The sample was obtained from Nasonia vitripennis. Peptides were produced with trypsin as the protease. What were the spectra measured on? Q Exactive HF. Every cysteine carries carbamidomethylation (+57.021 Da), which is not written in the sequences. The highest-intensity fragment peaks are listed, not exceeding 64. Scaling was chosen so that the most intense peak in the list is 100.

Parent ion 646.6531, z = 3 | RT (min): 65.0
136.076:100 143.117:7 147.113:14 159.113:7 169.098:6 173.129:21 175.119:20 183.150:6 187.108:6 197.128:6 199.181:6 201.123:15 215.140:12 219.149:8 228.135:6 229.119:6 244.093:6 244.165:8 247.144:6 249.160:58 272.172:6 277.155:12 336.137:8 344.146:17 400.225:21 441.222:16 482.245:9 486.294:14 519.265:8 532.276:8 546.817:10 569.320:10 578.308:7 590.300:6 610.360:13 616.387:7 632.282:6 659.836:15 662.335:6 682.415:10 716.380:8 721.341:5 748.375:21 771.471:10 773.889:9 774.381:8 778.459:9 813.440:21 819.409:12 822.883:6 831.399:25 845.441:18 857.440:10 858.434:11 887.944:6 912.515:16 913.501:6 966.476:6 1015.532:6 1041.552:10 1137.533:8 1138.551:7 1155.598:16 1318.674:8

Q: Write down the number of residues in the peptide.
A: 15 residues in total.

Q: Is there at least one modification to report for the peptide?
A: No reportable modification.

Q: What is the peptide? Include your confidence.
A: YLDDLYNEVMLKHER
Estimated probability: 0.99
Also possible: none

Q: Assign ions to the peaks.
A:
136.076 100 imm Y
143.117 7 ?
147.113 14 ?
159.113 7 ?
169.098 6 ?
173.129 21 ?
175.119 20 y1
183.150 6 ?
187.108 6 ?
197.128 6 ?
199.181 6 ?
201.123 15 internal LD-CO
215.140 12 ?
219.149 8 ?
228.135 6 ?
229.119 6 internal LD
244.093 6 internal NE
244.165 8 ?
247.144 6 ?
249.160 58 a2
272.172 6 ?
277.155 12 b2
336.137 8 ?
344.146 17 internal LDD
400.225 21 ?
441.222 16 y3
482.245 9 ?
486.294 14 ?
519.265 8 ?
532.276 8 ?
546.817 10 ?
569.320 10 y4
578.308 7 y9(2+)
590.300 6 ?
610.360 13 ?
616.387 7 ?
632.282 6 ?
659.836 15 y10(2+)
662.335 6 ?
682.415 10 ?
716.380 8 y11(2+)
721.341 5 ?
748.375 21 ?
771.471 10 ?
773.889 9 y12(2+)
774.381 8 ?
778.459 9 ?
813.440 21 y6
819.409 12 ?
822.883 6 y13-NH3(2+)
831.399 25 y13(2+)
845.441 18 ?
857.440 10 ?
858.434 11 ?
887.944 6 y14(2+)
912.515 16 y7
913.501 6 ?
966.476 6 ?
1015.532 6 ?
1041.552 10 y8
1137.533 8 ?
1138.551 7 ?
1155.598 16 y9
1318.674 8 y10

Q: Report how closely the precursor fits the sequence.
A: The calculated value is m/z 646.6524, and the resulting error is +1.1 ppm.